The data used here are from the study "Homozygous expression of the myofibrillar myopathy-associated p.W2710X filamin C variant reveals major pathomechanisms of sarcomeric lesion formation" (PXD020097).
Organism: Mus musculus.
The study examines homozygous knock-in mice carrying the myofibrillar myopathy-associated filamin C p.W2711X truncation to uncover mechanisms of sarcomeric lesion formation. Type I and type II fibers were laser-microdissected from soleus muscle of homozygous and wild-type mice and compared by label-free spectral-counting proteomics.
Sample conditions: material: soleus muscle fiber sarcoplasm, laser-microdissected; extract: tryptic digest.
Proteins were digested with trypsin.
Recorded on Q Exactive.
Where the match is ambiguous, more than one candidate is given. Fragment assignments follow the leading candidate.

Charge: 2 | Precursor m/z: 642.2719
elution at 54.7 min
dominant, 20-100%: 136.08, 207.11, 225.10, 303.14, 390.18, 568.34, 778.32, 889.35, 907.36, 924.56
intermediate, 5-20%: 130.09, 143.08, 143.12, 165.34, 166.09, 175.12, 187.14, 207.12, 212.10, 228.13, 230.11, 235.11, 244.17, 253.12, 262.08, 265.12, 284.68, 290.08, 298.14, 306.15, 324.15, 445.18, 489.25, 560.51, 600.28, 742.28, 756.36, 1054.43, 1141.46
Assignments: 207.11 internal SF-CO, 907.36 y_7+, 778.32 y_6+, 390.18 y_3+, 303.14 y_2+, 225.10 internal SH, 889.35 y_7-H2O+, 212.10 b_3-H2O+, 235.11 internal SF, 230.11 b_3+, 489.25 y_4+, 1141.46 y_9+, 143.08 b_2+, 1054.43 y_8+, 445.18 y_7-H2O++, 600.28 y_5-H2O+, 166.09 y_1+, 262.08 internal EC[Carbamidomethyl]-CO, 290.08 internal EC[Carbamidomethyl]
Suggested sequence: AASFEC[Carbamidomethyl]EVSHF
Match probability: 99%
Modified residues: carbamidomethylation on C6
Chemical formula: C56H78N14O19S
Monoisotopic mass: 1282.5288 Da
Precursor error: +0.3 ppm
Matched intensity: 69%
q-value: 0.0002
Protein: Titin (Ttn, A2ASS6)
Precursor neutral mass: 1282.529 Da
Peptide ends: one end was not made by the enzyme